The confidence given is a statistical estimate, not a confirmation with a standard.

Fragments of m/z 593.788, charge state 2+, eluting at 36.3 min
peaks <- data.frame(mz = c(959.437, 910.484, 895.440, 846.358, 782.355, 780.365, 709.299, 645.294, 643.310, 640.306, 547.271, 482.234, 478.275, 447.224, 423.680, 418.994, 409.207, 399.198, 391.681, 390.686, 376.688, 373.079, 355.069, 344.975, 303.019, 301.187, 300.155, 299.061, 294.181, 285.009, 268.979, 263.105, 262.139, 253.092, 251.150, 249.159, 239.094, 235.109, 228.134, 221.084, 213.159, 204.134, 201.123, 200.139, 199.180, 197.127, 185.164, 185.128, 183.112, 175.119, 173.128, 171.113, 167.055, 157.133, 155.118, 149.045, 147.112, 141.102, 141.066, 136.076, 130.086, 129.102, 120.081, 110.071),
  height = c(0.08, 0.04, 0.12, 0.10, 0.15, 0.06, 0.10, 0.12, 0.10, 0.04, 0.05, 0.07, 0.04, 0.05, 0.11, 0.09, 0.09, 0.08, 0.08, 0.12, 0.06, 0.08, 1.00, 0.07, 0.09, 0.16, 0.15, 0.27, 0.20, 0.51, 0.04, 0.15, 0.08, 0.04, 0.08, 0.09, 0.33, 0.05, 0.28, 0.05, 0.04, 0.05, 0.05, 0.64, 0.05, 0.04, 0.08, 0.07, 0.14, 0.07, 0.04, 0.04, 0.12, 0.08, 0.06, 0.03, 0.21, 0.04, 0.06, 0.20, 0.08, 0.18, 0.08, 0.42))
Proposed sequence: NIIHYM[Oxidation]HDK (prob. 99%)
PTMs: oxidation on M6; Molecular formula: C52H79N15O15S; Share of listed intensity explained: 38%; Backbone bonds with an ion: 6 of 8; Neutral mass: 1185.561 Da; Specificity: one end was not made by the enzyme; Order not fixed by the main ion series: N1-I2, Y5-M6
Assignments: a(2) (200.14), imm(H) (110.07), b(2) (228.13), y(1) (147.11), imm(Y) (136.08), y(1)-H2O (129.10), y(6)-CH4SO (782.36), y(5)-CH4SO (645.29), y(7)-CH4SO (895.44), y(6)²⁺ (423.68), y(5) (709.30), y(6) (846.36), y(1)-NH3 (130.09), y(7) (959.44), y(6)-CH4SO²⁺ (391.68), y(2) (262.14), y(3) (399.20), y(4)-CH4SO (482.23), b(4) (478.28)

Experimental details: Digested with trypsin. Instrument: Q Exactive (fragmentation by HCD).